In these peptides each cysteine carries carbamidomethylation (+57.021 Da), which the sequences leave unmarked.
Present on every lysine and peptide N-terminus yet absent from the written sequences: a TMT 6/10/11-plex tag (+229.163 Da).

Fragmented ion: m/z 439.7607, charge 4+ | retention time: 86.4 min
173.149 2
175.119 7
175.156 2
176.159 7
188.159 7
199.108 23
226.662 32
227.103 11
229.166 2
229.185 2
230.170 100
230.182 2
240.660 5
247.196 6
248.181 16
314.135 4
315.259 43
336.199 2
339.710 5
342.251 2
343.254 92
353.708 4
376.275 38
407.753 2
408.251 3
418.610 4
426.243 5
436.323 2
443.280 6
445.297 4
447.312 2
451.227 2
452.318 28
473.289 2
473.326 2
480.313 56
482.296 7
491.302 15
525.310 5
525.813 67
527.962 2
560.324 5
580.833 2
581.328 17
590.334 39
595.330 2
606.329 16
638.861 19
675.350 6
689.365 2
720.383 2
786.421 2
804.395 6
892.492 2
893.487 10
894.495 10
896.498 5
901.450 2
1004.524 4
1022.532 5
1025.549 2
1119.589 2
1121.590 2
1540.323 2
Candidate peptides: {"LHPESKDDK": "almost certain, 99%"}
Formula: C69[13C]12H133N16[15N]3O23; Precursor mass error: +0.1 ppm; Share of listed intensity explained: 78%; Bonds covered: 8 of 8; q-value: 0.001; Stretches of unproven order: none
Ions assigned:
173.149 2 ?
175.119 7 ?
175.156 2 ?
176.159 7 ?
188.159 7 ?
199.108 23 internal PE-CO
226.662 32 ?
227.103 11 internal PE
229.166 2 ?
229.185 2 ?
230.170 100 intact tag
230.182 2 ?
240.660 5 b2^2
247.196 6 ?
248.181 16 ?
314.135 4 internal PES
315.259 43 a1
336.199 2 ?
339.710 5 ?
342.251 2 ?
343.254 92 b1
353.708 4 b4^2
376.275 38 y1
407.753 2 ?
408.251 3 ?
418.610 4 ?
426.243 5 y7^3
436.323 2 ?
443.280 6 ?
445.297 4 internal SK
447.312 2 ?
451.227 2 ?
452.318 28 a2
473.289 2 y2-H2O
473.326 2 ?
480.313 56 b2
482.296 7 y4^2
491.302 15 y2
525.310 5 ?
525.813 67 y5^2
527.962 2 ?
560.324 5 internal SKD
580.833 2 ?
581.328 17 y6-H2O^2
590.334 39 y6^2
595.330 2 ?
606.329 16 y3
638.861 19 y7^2
675.350 6 internal SKDD
689.365 2 internal ESKD
720.383 2 ?
786.421 2 internal PESKD
804.395 6 ?
892.492 2 ?
893.487 10 ?
894.495 10 ?
896.498 5 ?
901.450 2 internal PESKDD
1004.524 4 ?
1022.532 5 ?
1025.549 2 ?
1119.589 2 ?
1121.590 2 ?
1540.323 2 ?

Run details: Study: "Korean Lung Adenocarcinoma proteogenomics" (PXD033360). The sample originates from Homo sapiens. Conditions of this sample: material: lung tissue; clinical group: never-smoker lung adenocarcinoma without EGFR or ALK alteration; extract: tryptic peptides, high-pH reversed-phase fraction, global proteome; fraction: 19. Digest: trypsin. For these measurements the instrument was Q Exactive and fragmentation was done by HCD.